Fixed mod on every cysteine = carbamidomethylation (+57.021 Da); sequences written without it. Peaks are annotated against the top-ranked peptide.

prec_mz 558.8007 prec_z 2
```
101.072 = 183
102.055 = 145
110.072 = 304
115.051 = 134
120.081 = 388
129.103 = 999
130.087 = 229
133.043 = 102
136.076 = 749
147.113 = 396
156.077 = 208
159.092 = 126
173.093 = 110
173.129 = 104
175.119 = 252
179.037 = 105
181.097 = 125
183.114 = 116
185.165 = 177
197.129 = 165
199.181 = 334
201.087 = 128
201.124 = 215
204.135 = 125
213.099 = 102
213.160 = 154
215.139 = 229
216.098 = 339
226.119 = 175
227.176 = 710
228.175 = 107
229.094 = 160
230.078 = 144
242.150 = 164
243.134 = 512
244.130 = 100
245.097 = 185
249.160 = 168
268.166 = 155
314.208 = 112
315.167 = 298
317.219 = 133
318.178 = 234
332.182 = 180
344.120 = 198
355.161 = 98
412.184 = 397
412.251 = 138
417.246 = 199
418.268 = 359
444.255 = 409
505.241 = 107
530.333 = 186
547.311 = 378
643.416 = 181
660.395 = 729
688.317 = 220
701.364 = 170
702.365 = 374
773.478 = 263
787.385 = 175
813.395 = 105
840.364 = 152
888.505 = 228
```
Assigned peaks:
* 147.113 = y1 +K
* 317.219 = y3 +GI
* 418.268 = y4 +T
* 547.311 = y5 +E
* 660.395 = y6 +L
* 773.478 = y7 +L
* 888.505 = y8 +D
* 115.051 = b2 +GG
* 229.094 = b3 +N
* 344.120 = b4 +D
* 129.103 = y1-H2O
* 130.087 = y1-NH3
* 102.055 = imm. E
Peptide matches:
- GGNDLLETGIK [99%]
Modified residues: none
Calculated monoisotopic mass: 1115.5823 Da
Intensity explained: 28%
Bond coverage: 8 of 10
Cleavage: one end was not made by the enzyme
Order not shown by the fragments: G9-I10

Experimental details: The peptides result from digestion with trypsin. The measurements used Q Exactive as the mass spectrometer and HCD for fragmentation.